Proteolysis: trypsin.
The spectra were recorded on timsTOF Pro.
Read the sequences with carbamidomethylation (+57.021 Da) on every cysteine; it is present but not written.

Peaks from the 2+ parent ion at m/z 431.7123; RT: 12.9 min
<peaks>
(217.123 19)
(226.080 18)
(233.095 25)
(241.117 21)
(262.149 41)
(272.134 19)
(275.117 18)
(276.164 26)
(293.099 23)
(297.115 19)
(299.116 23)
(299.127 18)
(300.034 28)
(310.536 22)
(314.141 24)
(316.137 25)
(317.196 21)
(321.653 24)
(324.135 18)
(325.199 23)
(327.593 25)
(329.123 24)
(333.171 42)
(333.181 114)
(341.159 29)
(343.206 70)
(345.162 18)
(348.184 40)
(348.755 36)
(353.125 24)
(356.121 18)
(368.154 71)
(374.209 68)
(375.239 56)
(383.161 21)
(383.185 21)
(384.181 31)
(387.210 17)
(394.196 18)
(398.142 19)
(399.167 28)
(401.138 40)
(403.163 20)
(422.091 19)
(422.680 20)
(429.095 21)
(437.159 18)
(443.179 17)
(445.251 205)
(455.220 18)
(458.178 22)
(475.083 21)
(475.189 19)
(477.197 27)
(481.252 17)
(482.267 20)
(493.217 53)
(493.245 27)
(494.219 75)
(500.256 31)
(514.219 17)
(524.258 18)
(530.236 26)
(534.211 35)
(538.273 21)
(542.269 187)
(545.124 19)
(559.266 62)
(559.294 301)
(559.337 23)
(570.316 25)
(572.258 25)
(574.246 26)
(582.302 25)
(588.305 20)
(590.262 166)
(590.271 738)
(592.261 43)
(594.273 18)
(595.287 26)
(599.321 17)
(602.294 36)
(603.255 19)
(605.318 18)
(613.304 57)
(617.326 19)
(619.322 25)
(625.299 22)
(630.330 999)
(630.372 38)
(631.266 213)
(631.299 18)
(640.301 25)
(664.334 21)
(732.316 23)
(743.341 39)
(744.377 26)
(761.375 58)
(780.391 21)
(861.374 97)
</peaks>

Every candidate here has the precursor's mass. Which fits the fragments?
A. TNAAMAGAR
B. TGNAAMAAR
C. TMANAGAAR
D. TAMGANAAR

Pick C, TMANAGAAR.

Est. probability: 99%
Ion assignments: 317.196 y3 | 445.251 y5 | 559.294 y6 | 630.330 y7 | 761.375 y8 | 233.095 b2 | 542.269 y6-NH3 | 613.304 y7-NH3